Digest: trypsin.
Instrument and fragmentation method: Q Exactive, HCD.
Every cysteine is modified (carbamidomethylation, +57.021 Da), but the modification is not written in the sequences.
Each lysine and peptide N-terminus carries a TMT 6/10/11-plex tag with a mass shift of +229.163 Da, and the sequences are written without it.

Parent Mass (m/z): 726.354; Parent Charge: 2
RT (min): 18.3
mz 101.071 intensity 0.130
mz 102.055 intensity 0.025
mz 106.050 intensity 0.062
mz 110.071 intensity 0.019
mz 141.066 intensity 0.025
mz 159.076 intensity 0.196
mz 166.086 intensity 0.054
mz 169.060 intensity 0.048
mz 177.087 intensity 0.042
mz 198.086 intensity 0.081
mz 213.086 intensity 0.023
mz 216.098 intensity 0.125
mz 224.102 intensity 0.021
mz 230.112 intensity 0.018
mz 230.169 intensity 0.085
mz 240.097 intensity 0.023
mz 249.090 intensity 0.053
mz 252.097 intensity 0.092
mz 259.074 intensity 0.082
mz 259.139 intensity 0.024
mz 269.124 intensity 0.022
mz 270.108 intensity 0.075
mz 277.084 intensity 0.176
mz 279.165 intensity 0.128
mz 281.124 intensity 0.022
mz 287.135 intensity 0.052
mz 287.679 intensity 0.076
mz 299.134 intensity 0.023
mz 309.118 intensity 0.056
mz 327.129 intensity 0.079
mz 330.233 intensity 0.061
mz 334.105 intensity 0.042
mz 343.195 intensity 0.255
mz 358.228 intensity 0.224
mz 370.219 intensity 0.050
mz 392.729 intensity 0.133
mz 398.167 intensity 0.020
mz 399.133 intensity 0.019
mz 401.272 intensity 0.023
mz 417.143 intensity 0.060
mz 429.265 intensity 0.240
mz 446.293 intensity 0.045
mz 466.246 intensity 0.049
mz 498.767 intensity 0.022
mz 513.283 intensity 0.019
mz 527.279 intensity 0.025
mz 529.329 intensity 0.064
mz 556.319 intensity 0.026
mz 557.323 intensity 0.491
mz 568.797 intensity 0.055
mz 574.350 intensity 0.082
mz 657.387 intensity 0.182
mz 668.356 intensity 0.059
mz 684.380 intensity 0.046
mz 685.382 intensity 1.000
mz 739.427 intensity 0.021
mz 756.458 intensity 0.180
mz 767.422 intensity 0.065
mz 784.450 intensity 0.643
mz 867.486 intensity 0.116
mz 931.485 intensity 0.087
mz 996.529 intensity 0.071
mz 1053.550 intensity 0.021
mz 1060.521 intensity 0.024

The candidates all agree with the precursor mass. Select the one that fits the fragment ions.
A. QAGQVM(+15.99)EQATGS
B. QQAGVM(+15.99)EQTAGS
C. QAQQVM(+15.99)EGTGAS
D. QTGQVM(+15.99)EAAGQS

QAQQVM(+15.99)EGTGAS, choice C.

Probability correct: 99%
Ion assignments:
101.071 → imm(Q)
102.055 → imm(E)
106.050 → y1
159.076 → y2-H2O
177.087 → y2
216.098 → y3-H2O
230.112 → int. TGA
230.169 → cleaved tag
249.090 → int. M(+15.99)E-CO
259.074 → int. M(+15.99)E-H2O
277.084 → int. M(+15.99)E
287.135 → int. GTGA
330.233 → a1
334.105 → int. M(+15.99)EG
358.228 → b1
401.272 → a2
429.265 → b2
529.329 → a3
557.323 → b3
657.387 → a4
668.356 → b4-NH3
685.382 → b4
756.458 → a5
767.422 → b5-NH3
784.450 → b5
867.486 → b6-CH4SO
931.485 → b6
996.529 → b7-CH4SO
1053.550 → b8-CH4SO
1060.521 → b7